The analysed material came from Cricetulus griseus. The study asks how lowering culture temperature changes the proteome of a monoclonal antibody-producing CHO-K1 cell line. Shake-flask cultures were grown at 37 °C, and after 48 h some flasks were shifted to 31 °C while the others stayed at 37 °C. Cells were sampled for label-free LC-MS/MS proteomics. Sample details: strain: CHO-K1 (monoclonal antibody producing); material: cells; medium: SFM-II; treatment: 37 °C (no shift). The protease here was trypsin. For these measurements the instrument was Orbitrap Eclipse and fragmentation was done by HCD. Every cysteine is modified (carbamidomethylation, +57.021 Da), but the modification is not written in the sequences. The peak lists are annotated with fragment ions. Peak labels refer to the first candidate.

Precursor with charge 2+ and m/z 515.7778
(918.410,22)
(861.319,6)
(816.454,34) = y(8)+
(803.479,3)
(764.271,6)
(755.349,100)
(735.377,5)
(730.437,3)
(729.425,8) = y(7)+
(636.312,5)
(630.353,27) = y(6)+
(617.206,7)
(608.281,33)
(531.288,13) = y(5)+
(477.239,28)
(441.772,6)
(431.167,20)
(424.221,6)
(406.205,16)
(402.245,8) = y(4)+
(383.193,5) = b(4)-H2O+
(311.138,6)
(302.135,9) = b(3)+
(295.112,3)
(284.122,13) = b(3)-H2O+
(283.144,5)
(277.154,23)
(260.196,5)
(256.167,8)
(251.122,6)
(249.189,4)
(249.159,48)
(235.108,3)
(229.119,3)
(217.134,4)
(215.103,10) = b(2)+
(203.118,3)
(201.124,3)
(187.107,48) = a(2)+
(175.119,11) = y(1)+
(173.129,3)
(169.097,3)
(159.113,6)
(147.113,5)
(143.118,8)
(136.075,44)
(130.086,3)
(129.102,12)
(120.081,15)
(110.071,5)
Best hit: DVSVVEGGLR
Certainty: almost certain
PTMs: none
Chemical formula: C43H75N13O16
Mass error: -4.3 ppm
Cleavages seen: 6 of 9
Measured neutral mass: 1029.541 Da
Probable co-eluting peptide: IYFMAGSSR (2+), giving b(2)+ (277.154), y(4)+ (406.205), b(3)+ (424.221), y(5)+ (477.239), y(6)+ (608.281), y(7)+ (755.349), y(8)+ (918.410)